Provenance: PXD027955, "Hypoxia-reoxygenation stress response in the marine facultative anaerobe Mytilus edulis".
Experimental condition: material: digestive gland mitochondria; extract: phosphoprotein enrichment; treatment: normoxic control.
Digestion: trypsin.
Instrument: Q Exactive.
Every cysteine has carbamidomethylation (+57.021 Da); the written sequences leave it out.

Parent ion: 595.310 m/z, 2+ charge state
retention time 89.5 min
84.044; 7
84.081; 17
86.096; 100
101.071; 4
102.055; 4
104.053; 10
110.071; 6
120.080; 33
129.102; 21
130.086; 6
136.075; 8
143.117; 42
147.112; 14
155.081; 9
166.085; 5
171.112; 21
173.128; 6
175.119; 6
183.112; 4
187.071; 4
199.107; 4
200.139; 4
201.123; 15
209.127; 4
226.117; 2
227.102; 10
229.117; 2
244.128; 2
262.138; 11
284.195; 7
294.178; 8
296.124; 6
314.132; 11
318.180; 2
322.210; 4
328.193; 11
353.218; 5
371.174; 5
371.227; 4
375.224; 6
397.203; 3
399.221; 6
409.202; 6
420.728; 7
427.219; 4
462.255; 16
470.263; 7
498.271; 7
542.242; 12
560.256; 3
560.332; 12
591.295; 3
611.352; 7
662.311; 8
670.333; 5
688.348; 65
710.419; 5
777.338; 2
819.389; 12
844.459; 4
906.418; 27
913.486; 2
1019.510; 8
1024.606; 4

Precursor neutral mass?
1188.605 Da, where the mass equals 2 times (m/z − 1.00728).

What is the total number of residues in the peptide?
It contains 11 residues.

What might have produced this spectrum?
GLLSMPESIDK
ID confidence: confident, 99%

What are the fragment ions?
* 147.112 = y1
* 262.138 = y2
* 375.224 = y3
* 462.255 = y4
* 591.295 = y5
* 688.348 = y6
* 819.389 = y7
* 906.418 = y8
* 1019.510 = y9
* 171.112 = b2
* 284.195 = b3
* 371.227 = b4
* 129.102 = y1-H2O
* 130.086 = y1-NH3
* 244.128 = y2-H2O
* 670.333 = y6-H2O
* 353.218 = b4-H2O
* 143.117 = a2
* 173.128 = int LS-CO
* 183.112 = int LS-H2O
* 199.107 = int PE-CO
* 201.123 = int LS
* 227.102 = int PE
* 229.117 = int ID
* 296.124 = int PES-H2O
* 314.132 = int PES
* 427.219 = int PESI
* 542.242 = int PESID
* 84.044 = imm E-H2O
* 84.081 = imm K-NH3
* 86.096 = imm L/I
* 102.055 = imm E
* 104.053 = imm M

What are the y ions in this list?
y1, y2, y3, y4, y5, y6, y7, y8 and y9.

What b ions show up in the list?
b2, b3 and b4.

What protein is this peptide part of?
Phosphodiesterase (MEDL_35762, A0A8S3SNM4), residues 398 to 408; the same sequence is also encoded elsewhere (other genes: 1).